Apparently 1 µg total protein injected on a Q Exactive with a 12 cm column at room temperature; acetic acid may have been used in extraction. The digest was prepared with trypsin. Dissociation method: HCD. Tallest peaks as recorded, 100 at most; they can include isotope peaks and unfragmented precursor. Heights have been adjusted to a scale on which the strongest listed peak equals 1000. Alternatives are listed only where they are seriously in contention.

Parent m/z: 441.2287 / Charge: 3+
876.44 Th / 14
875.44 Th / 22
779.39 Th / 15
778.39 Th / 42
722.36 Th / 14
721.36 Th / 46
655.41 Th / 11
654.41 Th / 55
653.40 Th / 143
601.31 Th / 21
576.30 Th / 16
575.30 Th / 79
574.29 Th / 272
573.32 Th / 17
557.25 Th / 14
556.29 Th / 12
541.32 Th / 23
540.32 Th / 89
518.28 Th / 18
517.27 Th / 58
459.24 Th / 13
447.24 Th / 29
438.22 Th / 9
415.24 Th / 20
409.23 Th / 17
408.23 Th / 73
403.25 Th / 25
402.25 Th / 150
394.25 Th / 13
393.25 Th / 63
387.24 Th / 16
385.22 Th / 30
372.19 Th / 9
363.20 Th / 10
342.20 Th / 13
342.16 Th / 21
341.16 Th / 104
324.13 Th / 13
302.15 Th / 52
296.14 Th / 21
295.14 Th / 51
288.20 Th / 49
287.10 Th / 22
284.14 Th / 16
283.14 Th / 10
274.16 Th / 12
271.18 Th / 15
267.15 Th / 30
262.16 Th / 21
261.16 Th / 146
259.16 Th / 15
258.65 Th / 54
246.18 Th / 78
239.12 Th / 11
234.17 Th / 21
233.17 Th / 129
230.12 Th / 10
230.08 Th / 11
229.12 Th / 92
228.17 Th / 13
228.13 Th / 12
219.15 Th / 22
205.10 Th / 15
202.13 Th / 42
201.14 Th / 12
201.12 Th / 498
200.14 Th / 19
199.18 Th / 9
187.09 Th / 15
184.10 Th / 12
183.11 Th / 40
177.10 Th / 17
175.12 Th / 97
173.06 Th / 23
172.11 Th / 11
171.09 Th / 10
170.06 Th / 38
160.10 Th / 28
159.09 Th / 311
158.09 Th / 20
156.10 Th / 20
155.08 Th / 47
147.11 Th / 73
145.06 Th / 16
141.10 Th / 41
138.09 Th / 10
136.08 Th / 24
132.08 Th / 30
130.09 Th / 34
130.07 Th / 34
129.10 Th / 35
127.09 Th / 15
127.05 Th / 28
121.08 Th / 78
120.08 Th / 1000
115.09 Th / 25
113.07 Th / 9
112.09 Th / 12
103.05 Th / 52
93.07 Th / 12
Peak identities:
112.09,imm(R-17)
120.08,imm(F)
121.08,imm(F) 13C
127.09,internal PG-28
145.06,internal GD-28
155.08,internal PG
158.09,y1-17
159.09,imm(W)
160.10,imm(W) 13C
173.06,internal GD
175.12,y1
177.10,internal GF-28
200.14,internal NI-28
205.10,internal GF
228.13,internal NI
230.08,internal DN
233.17,a2
234.17,a2 13C
261.16,b2
262.16,b2 13C
271.18,y2-17
284.14,internal WP
287.10,internal GDN
288.20,y2
302.15,internal PGF
341.16,internal WPG
342.16,internal WPG 13C
385.22,y3-17
402.25,y3
403.25,y3 13C
438.22,y8^2
447.24,b3
517.27,y4
518.28,y4 13C
556.29,y5-18
573.32,a5
574.29,y5
575.30,y5 13C
576.30,y5 13C2
601.31,b5
721.36,y6
722.36,y6 13C
778.39,y7
779.39,y7 13C
875.44,y8
876.44,y8 13C
Candidates:
#1 FLWPGFGDNIR (near certain, 99%)
PTMs: none; Calculated mass: 1320.6615 Da; Share of listed intensity explained: 60%; Bonds covered: 9 of 10; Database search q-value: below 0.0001; Observed mass: 1320.664 Da; Order not shown by the fragments: F1-L2